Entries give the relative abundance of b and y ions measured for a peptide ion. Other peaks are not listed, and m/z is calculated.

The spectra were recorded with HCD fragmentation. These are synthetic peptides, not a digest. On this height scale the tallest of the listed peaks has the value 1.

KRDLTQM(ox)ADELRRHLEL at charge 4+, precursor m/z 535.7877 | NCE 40
132.102 | 1.00 (y1)
200.619 | 0.10 (b3++)
307.685 | 0.07 (b5++)
371.714 | 0.06 (b6++)
400.230 | 0.39 (b3)
412.248 | 0.27 (y6++)
445.232 | 0.06 (b7++)
468.791 | 0.56 (y7++)
513.314 | 0.18 (b4)
533.312 | 0.48 (y8++)
590.825 | 0.28 (y9++)
614.362 | 0.14 (b5)
626.344 | 0.95 (y10++)
627.336 | 0.19 (b15+++)
699.862 | 0.22 (y11++)
742.421 | 0.08 (b6)
823.490 | 0.12 (y6)

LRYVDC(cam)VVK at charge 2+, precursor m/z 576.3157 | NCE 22
147.113 | 0.47 (y1)
246.181 | 0.28 (y2)
270.192 | 0.06 (b2)
404.195 | 0.07 (b6++)
453.729 | 0.18 (b7++)
503.263 | 0.06 (b8++)
505.280 | 0.93 (y4)
519.774 | 0.02 (y8++)
532.324 | 0.02 (b4)
620.307 | 0.04 (y5)
647.351 | 1.00 (b5)
807.382 | 0.14 (b6)
882.439 | 0.10 (y7)
906.450 | 0.49 (b7)
1005.519 | 0.54 (b8)

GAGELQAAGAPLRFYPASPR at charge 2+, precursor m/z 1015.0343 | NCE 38
129.066 | 0.20 (b2)
175.119 | 0.69 (y1)
186.087 | 0.40 (b3)
272.172 | 0.68 (y2)
315.130 | 0.90 (b4)
359.204 | 0.18 (y3)
428.214 | 0.54 (b5)
430.241 | 0.07 (y4)
527.294 | 0.93 (y5)
556.273 | 0.17 (b6)
602.335 | 0.28 (y10++)
627.310 | 0.16 (b7)
637.854 | 0.07 (y11++)
666.365 | 0.19 (y12++)
690.357 | 0.33 (y6)
698.347 | 0.08 (b8)
701.883 | 0.20 (y13++)
755.368 | 0.07 (b9)
801.431 | 0.17 (y15++)
826.405 | 0.08 (b10)
837.425 | 0.54 (y7)
857.973 | 1.00 (y16++)
951.005 | 0.17 (y18++)
1402.759 | 0.06 (y13)
1502.775 | 0.20 (b15)
1757.897 | 0.08 (b18)

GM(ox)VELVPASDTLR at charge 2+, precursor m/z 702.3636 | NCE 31
175.119 | 0.03 (y1)
205.064 | 0.20 (b2)
288.203 | 0.01 (y2)
304.133 | 0.10 (b3)
380.203 | 0.01 (y7++)
389.251 | 0.05 (y3)
433.175 | 0.08 (b4)
504.278 | 0.01 (y4)
546.259 | 0.11 (b5)
591.310 | 0.01 (y5)
645.328 | 0.05 (b6)
662.347 | 0.02 (y6)
742.380 | 0.02 (b7)
759.400 | 1.00 (y7)
858.468 | 0.23 (y8)
971.552 | 0.16 (y9)
1100.595 | 0.14 (y10)
1199.663 | 0.08 (y11)

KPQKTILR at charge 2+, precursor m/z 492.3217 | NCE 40
175.119 | 1.00 (y1)
226.155 | 0.10 (b2)
288.203 | 0.19 (y2)
354.214 | 0.11 (b3)
379.748 | 0.03 (y6++)
401.287 | 0.10 (y3)
428.274 | 0.57 (y7++)
482.309 | 0.03 (b4)
502.335 | 0.30 (y4)
630.430 | 0.55 (y5)
758.488 | 0.49 (y6)
855.541 | 0.95 (y7)